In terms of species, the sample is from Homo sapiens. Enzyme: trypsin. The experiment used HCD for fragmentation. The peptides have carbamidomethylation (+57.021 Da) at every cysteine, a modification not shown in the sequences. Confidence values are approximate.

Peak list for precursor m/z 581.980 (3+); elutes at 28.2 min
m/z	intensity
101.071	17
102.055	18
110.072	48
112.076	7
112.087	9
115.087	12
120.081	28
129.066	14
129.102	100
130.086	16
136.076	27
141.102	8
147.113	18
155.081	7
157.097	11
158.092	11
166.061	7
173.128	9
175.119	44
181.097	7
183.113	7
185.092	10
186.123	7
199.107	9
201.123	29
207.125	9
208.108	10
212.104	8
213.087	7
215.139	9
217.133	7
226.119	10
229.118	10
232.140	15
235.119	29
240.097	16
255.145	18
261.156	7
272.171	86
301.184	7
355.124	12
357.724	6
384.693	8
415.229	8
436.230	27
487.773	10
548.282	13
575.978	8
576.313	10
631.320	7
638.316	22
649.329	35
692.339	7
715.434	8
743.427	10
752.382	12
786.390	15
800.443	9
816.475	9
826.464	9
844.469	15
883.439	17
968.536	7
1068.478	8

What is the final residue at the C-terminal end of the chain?
It is arginine (R).

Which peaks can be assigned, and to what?
175.119 [y1], 272.171 [y2], 548.282 [y4], 649.329 [y5], 786.390 [y6], 883.439 [y7], 226.119 [b2], 158.092 [y1-NH3], 255.145 [y2-NH3], 631.320 [y5-H2O], 384.693 [y6-H2O++], 208.108 [b2-H2O], 436.230 [b4-NH3], 844.469 [b8-NH3], 101.071 [a1], 575.978 [precursor-H2O+++], 181.097 [internal-TP-H2O], 199.107 [internal-TP], 207.125 [internal-PH-CO], 215.139 [internal-LT], 235.119 [internal-PH], 102.055 [immonium E], 110.072 [immonium H], 112.087 [immonium R-NH3], 120.081 [immonium F], 576.313 [precursor-H2O+++ 13C]

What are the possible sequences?
QPARPPLTPHTFEPR - 0.99

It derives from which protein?
Signal-induced proliferation-associated protein 1 (SIPA1, Q96FS4), residues 30 to 44.

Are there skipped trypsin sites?
No site was missed.

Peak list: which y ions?
y1, y2, y4, y5, y6 and y7.